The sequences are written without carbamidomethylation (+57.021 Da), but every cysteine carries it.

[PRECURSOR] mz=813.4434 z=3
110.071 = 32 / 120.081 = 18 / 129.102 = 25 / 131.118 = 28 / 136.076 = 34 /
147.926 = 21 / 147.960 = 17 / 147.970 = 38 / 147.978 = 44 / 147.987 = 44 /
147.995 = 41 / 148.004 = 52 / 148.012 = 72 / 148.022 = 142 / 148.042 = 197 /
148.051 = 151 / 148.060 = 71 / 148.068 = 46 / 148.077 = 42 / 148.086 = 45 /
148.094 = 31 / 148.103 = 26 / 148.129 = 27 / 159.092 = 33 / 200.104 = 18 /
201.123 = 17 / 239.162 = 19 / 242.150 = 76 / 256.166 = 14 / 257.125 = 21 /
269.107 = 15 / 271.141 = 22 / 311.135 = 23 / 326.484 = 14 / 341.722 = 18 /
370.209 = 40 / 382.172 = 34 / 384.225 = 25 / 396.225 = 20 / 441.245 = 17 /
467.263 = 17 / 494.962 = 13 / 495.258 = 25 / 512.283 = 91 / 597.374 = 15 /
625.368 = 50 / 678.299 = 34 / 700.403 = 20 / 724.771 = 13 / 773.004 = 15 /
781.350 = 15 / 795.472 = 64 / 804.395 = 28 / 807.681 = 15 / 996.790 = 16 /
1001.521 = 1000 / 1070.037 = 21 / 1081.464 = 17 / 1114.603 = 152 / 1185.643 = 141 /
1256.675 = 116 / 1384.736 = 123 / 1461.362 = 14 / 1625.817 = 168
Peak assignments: 120.081 immonium F, 159.092 immonium W, 242.150 b2, 256.166 y2, 370.209 y3, 384.225 b4, 495.258 b5-NH3, 512.283 b5, 1384.736 y11
Candidate: QIAAQTNLTLLQVNNWFINAR(+10)
Probability correct: 0.40
Measured neutral mass: 2437.308 Da

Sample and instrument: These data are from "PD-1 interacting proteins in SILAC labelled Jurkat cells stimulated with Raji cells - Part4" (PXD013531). Sampled organism(s): Homo sapiens. Conditions of this sample: strain: Jurkat T cells with heavy-labelled Raji B cells; material: PD-1-OST affinity-purified complexes from cell lysate; extract: Strep-Tactin affinity purification. The peptides come from proteins digested with trypsin. MS instrument: Orbitrap Fusion Lumos. Peaks come from MaxQuant's processed lists, in which most multiply charged fragments are given as 1+.